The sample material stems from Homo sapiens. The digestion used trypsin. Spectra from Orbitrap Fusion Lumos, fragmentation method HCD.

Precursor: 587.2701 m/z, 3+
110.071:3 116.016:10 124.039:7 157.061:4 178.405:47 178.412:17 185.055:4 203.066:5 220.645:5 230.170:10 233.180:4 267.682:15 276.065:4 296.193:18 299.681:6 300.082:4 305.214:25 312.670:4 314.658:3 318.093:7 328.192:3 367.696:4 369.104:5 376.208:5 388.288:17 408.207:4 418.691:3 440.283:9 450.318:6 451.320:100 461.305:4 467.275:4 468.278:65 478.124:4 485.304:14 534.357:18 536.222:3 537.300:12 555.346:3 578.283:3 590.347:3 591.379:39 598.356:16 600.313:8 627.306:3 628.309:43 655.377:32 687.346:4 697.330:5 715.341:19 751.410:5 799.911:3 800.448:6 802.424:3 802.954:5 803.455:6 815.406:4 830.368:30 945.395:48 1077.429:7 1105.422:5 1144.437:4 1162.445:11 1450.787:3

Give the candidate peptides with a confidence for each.
(+304.21)-YC(+57.02)SDDC(+57.02)GM(+15.99)K(+304.21)
Estimated probability: 99%

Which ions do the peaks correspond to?
451.32 = y1 +K(+304.21), 598.36 = y2 +M(+15.99), 299.68 = y2^2+, 655.38 = y3 +G, 328.19 = y3^2+, 815.41 = y4 +C(+57.02), 408.21 = y4^2+, 468.28 = b1 +(+304.21)-Y, 628.31 = b2 +C(+57.02), 715.34 = b3 +S, 830.37 = b4 +D, 945.40 = b5 +D, 1105.42 = b6 +C(+57.02), 1162.45 = b7 +G, 534.36 = y2-CH4SO, 267.68 = y2-CH4SO^2+, 591.38 = y3-CH4SO, 296.19 = y3-CH4SO^2+, 751.41 = y4-CH4SO, 376.21 = y4-CH4SO^2+, 697.33 = b3-H2O, 1144.44 = b7-H2O, 440.28 = a1, 600.31 = a2, 687.35 = a3, 1077.43 = a6, 185.06 = int. SD-H2O, 203.07 = int. SD, 276.07 = int. DC(+57.02), 300.08 = int. SDD-H2O, 318.09 = int. SDD, 478.12 = int. C(+57.02)SDD, 305.21 = cleaved tag